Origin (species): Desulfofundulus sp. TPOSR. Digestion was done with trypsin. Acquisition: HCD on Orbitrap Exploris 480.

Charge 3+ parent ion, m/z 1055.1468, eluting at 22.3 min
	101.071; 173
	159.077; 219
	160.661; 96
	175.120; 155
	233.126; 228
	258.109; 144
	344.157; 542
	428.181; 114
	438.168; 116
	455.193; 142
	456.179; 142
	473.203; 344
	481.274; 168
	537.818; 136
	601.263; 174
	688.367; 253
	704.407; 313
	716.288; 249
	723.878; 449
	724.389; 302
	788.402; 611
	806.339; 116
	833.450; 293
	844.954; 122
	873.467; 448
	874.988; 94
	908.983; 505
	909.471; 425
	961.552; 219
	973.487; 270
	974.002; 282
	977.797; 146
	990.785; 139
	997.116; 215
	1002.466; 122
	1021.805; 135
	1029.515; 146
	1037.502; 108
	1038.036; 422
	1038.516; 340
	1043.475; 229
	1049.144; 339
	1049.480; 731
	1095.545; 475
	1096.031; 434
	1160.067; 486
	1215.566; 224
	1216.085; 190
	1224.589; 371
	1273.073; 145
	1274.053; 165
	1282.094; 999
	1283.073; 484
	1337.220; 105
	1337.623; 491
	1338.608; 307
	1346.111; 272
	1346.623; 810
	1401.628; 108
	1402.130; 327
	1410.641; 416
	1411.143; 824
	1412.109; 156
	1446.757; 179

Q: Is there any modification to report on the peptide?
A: None to report.

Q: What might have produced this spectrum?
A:
- TGGQEQDEEDEEAGIEAGDEIKEGTGSKVR, 0.99

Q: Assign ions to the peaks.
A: imm(Q) (101.071); b2 (159.077); y1 (175.120); internal QE (258.109); b4 (344.157); b5-H2O (455.193); b5-NH3 (456.179); b5 (473.203); y9^2+ (481.274); y10^2+ (537.818); b6 (601.263); y13^2+ (688.367); y7 (704.407); b7 (716.288); y14^2+ (723.878); y15^2+ (788.402); y8 (833.450); y16^2+ (844.954); y17^2+ (873.467); y18^2+ (908.983); y9 (961.552); y19^2+ (973.487); y28^3+ (1002.466); y20-NH3^2+ (1029.515); y20^2+ (1038.036); parent-H2O^3+ (1049.144); parent-NH3^3+ (1049.480); y21^2+ (1095.545); y22^2+ (1160.067); y23-H2O^2+ (1215.566); y23-NH3^2+ (1216.085); y23^2+ (1224.589); y24-H2O^2+ (1273.073); y24^2+ (1282.094); y25-NH3^2+ (1337.623); y25^2+ (1346.111); y25^2+ isotope (1346.623); y26-H2O^2+ (1401.628); y26-NH3^2+ (1402.130); y26^2+ (1410.641); y26^2+ isotope (1411.143); y14 (1446.757)